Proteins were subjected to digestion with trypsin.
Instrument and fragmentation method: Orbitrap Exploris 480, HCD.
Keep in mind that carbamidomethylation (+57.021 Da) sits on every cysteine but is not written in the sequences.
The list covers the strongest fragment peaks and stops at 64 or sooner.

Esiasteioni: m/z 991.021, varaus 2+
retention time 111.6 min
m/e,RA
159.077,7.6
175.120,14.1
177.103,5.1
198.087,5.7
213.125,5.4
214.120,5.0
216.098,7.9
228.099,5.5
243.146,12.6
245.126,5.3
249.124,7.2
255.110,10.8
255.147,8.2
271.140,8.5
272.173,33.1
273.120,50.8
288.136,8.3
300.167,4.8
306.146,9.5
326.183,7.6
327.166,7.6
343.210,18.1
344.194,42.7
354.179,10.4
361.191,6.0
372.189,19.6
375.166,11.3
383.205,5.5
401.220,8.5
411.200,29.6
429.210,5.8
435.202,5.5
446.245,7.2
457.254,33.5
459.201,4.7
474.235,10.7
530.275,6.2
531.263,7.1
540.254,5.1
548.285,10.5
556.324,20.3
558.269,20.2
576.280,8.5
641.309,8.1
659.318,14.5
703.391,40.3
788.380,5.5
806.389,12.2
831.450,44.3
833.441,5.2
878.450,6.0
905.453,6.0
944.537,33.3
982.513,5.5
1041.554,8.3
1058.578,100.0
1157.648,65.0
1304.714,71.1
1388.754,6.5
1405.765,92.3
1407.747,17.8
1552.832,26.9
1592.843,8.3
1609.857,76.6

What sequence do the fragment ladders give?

The precursor m/z of 991.021 at charge 2+ translates to a neutral mass of 1980.027 Da.

y series, read from the C-terminus, starting from water plus a proton (19.018):
y1 175.120: +156.102 = R
y2 272.173: +97.053 = P
y3 343.210: +71.037 = A
y4 457.254: +114.044 = N
y5 556.324: +99.070 = V
y6 703.391: +147.067 = F
y7 831.450: +128.059 = Q
y8 944.537: +113.087 = L/I
y9 1058.578: +114.041 = N
y10 1157.648: +99.070 = V
y11 1304.714: +147.066 = F
y12 1405.765: +101.051 = T
y13 1552.832: +147.067 = F
y14 1609.857: +57.025 = G
What remains between the final y ion and the whole peptide (MH+)? 371.18 = residues not identified by this step

Stepping through the b ions from the N-terminus, beginning from a proton (1.007):
b2 159.077: +158.070 = tentatively A + S, or G + T, order unknown
b3 216.098: +57.021 = G
b4 273.120: +57.022 = G
b5 372.189: +99.069 = V
b6 429.210: +57.021 = G
b7 576.280: +147.070 = F

So far the sequence reads {158.070}GGVGFTFVNLQFVNAPR, with masses in place of the unread parts. L = Leu or Ile.

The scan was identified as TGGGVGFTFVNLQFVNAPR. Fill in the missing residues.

Gap 158.070 -> TG (158.069)
The whole peptide comes to 1980.022 Da, against 1980.027 measured.

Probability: 99%
Fragment assignments: 175.120 = y1, 272.173 = y2, 343.210 = y3, 457.254 = y4, 556.324 = y5, 703.391 = y6, 831.450 = y7, 944.537 = y8, 1058.578 = y9, 1157.648 = y10, 1304.714 = y11, 1405.765 = y12, 1552.832 = y13, 1609.857 = y14, 159.077 = b2, 216.098 = b3, 273.120 = b4, 372.189 = b5, 429.210 = b6, 576.280 = b7, 255.147 = y2-NH3, 326.183 = y3-NH3, 1041.554 = y9-NH3, 198.087 = b3-H2O, 255.110 = b4-H2O, 354.179 = b5-H2O, 411.200 = b6-H2O, 558.269 = b7-H2O, 659.318 = b8-H2O, 806.389 = b9-H2O, 905.453 = b10-H2O, 245.126 = a4, 344.194 = a5, 548.285 = a7, 982.513 = p-NH3 2+, 214.120 = internal VN, 249.124 = internal FT, 271.140 = internal GGGV, 288.136 = internal GFT-H2O, 306.146 = internal GFT, 361.191 = internal FVN